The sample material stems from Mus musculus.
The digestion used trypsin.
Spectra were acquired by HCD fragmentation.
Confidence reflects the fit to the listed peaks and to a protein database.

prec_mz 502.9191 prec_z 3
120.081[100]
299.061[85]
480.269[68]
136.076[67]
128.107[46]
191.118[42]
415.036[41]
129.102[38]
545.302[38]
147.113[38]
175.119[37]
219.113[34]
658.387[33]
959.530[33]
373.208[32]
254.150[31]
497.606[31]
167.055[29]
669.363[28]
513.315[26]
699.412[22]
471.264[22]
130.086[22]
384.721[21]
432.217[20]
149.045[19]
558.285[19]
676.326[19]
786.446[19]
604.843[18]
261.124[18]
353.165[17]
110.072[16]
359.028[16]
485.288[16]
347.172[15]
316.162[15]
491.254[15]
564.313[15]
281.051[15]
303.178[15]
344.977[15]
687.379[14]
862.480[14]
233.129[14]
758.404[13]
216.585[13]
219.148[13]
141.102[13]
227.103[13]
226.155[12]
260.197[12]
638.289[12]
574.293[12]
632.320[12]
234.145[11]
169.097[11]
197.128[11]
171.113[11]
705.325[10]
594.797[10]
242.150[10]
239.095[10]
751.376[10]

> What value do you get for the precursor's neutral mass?
1505.735 Da, which is the difference m/z − 1.00728 multiplied by 3.

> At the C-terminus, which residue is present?
K = lysine.

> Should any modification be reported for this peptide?
Yes. Modification list: acetylation on the N-terminus.

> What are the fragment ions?
  128.107 a1
  129.102 y1-H2O
  130.086 y1-NH3
  136.076 immonium Y
  147.113 y1
  353.165 b5++
  373.208 y3
  545.302 y5
  594.797 y11++
  632.320 y6
  676.326 y12++
  705.325 b5

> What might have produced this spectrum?
[Acetyl]-LYDRDVASATPEK
Probability: 90%

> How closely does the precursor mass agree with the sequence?
The calculated m/z is 502.9193, so the error is -0.5 ppm.

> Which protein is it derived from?
Polymerase delta-interacting protein 2 (Poldip2, Q91VA6), residues 102 to 114.

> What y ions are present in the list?
y1, y3, y5, y6, y11 and y12.